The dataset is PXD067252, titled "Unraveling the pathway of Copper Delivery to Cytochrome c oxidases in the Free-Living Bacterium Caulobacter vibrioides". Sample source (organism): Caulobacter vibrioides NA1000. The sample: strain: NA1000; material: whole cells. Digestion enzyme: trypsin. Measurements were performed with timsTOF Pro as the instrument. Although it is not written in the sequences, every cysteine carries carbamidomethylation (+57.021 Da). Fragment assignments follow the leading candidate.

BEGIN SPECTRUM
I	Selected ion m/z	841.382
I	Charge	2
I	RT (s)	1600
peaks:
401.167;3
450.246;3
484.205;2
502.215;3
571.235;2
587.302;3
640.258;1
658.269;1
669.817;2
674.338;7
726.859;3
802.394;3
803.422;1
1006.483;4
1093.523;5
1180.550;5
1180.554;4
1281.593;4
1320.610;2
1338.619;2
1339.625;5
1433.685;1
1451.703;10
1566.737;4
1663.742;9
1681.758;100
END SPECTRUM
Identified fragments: 401.167 is b4 | 450.246 is y3 | 484.205 is b5-H2O | 502.215 is b5 | 571.235 is b6-H2O | 587.302 is y4 | 658.269 is b7-H2O | 669.817 is y12++ | 674.338 is y5 | 802.394 is y6 | 1006.483 is y8 | 1093.523 is y9 | 1180.550 is y10 | 1281.593 is y11 | 1320.610 is y12-H2O | 1338.619 is y12 | 1433.685 is y13-H2O | 1451.703 is y13 | 1566.737 is y14 | 1681.758 is precursor
Call: DDLGTSSGFQSHQFR
Match probability: 99%
Alternatives: none
Calculated monoisotopic mass: 1680.7492 Da | Bonds covered: 11 of 14 | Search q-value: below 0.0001 | Protein match: Tryptophan 2,3-dioxygenase (kynA, Q9A4E8) | Residues: 99-113 | Protein's organism: Caulobacter vibrioides | Observed mass: 1680.749 Da